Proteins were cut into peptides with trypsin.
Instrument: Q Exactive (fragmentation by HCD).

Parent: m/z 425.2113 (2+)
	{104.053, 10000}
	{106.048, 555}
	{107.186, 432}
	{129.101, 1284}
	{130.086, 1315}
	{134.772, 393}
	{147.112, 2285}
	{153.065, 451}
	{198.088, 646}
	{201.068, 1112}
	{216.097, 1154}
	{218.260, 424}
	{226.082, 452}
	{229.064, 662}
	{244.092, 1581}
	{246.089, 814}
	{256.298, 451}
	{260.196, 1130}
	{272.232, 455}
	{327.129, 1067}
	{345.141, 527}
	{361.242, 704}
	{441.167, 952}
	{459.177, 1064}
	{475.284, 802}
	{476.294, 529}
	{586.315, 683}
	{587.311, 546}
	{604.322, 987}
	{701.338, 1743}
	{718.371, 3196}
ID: MNENTIK
Assignment confidence: 99%
Modified residues: none; Elemental formula: C34H60N10O13S; Theoretical neutral mass: 848.4062 Da; Precursor error: +2.2 ppm; Share of listed intensity explained: 84%; Cleavages seen: 6 of 6; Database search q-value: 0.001; Measured neutral mass: 848.408 Da
Peaks accounted for: 147.11 [y1], 260.20 [y2], 361.24 [y3], 475.28 [y4], 604.32 [y5], 718.37 [y6], 246.09 [b2], 129.10 [y1-H2O], 130.09 [y1-NH3], 586.32 [y5-H2O], 701.34 [y6-NH3], 229.06 [b2-NH3], 198.09 [internal NT-H2O], 216.10 [internal NT], 226.08 [internal NE-H2O], 244.09 [internal NE], 327.13 [internal ENT-H2O], 345.14 [internal ENT], 459.18 [internal NENT], 104.05 [Imm-M]